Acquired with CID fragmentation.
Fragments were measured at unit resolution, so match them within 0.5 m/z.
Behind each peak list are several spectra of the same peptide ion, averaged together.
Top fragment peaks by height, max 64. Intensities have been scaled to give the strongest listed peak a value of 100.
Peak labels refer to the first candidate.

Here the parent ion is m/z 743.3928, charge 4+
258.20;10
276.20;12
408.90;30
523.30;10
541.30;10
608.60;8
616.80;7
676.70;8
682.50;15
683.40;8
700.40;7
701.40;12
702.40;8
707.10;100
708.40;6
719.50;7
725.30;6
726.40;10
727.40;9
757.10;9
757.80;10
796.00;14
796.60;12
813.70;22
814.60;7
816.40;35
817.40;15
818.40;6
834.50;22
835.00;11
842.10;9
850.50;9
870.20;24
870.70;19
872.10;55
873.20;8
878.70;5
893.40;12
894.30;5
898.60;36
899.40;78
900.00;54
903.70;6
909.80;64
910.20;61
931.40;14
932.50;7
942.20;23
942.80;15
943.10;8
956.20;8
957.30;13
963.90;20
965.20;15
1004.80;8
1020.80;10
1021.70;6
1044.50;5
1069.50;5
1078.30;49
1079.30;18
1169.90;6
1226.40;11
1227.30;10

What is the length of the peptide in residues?
26 residues.

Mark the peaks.
258.20 y2-H2O, 276.20 y2, 408.90 y7²⁺, 608.60 b10²⁺, 616.80 y11²⁺, 676.70 y18³⁺, 700.40 b12²⁺, 701.40 b6, 719.50 y6, 757.10 b13²⁺, 796.00 y21³⁺, 813.70 b14²⁺, 816.40 y7, 817.40 y7 iso1, 870.20 b15²⁺, 872.10 y23³⁺, 878.70 y16²⁺, 898.60 b16²⁺, 899.40 b24³⁺, 909.80 y24³⁺, 931.40 y8, 932.50 y8 iso1, 942.20 y25³⁺ or b25³⁺, 963.90 b17²⁺, 1020.80 b18²⁺, 1044.50 y9, 1078.30 b19²⁺

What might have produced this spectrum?
FPIIDDKDRDLAILLGMLDPAEKDEK
Estimated probability: 0.99

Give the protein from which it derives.
Peroxiredoxin-6 (Prdx6, O35244), residues 100 to 125.

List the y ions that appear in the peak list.
y2, y6, y7, y8, y9, y11, y16, y18, y21, y23 and y24.

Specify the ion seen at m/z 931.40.
The signal at m/z 931.40 corresponds to y8, namely the last 8 residues (DPAEKDEK), charge 1+.

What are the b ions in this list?
b6, b10, b12, b13, b14, b15, b16, b17, b18, b19 and b24.